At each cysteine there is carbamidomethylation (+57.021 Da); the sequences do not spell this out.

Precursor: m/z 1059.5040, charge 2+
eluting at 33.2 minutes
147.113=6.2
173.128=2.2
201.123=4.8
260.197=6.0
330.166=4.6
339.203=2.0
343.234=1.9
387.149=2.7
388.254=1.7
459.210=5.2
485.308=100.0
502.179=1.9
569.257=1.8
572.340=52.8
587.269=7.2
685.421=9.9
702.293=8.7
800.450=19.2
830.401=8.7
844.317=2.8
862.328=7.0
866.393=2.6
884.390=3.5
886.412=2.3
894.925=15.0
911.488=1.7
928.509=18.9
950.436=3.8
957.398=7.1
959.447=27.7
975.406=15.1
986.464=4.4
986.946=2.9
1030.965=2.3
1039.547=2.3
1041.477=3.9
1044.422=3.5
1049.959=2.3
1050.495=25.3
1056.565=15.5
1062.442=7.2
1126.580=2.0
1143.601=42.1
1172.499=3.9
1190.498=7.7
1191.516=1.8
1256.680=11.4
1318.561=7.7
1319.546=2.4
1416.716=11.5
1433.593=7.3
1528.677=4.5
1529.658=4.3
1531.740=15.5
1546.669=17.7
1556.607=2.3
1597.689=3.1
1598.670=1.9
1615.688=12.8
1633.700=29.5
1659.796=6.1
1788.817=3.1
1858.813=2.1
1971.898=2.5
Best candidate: TVEEQDCLSQQDLSPQLK - 0.99
Molecular formula: C87H144N24O35S
Precursor mass error: -0.6 ppm
Bond coverage: 16 of 17
Observed mass: 2116.993 Da
Ions assigned:
147.113 → y1
260.197 → y2
388.254 → y3
485.308 → y4
572.340 → y5
685.421 → y6
800.450 → y7
928.509 → y8
1056.565 → y9
1143.601 → y10
1256.680 → y11
1416.716 → y12
1531.740 → y13
1659.796 → y14
830.401 → y14^2
894.925 → y15^2
959.447 → y16^2
201.123 → b2
330.166 → b3
459.210 → b4
587.269 → b5
702.293 → b6
862.328 → b7
975.406 → b8
1062.442 → b9
1190.498 → b10
1318.561 → b11
1433.593 → b12
1546.669 → b13
1633.700 → b14
1858.813 → b16
1971.898 → b17
911.488 → y8-17
1039.547 → y9-17
1126.580 → y10-17
886.412 → y15-17^2
950.436 → y16-18^2
569.257 → b5-18
844.317 → b7-18
957.398 → b8-18
1044.422 → b9-18
1172.499 → b10-18
1615.688 → b14-18
173.128 → a2
1050.495 → prec-18^2
339.203 → internal PQL
387.149 → internal EEQ
502.179 → internal EEQD

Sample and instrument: Experimental condition: run type: standard. Fragmentation = HCD. Sample: chemically synthesised peptides.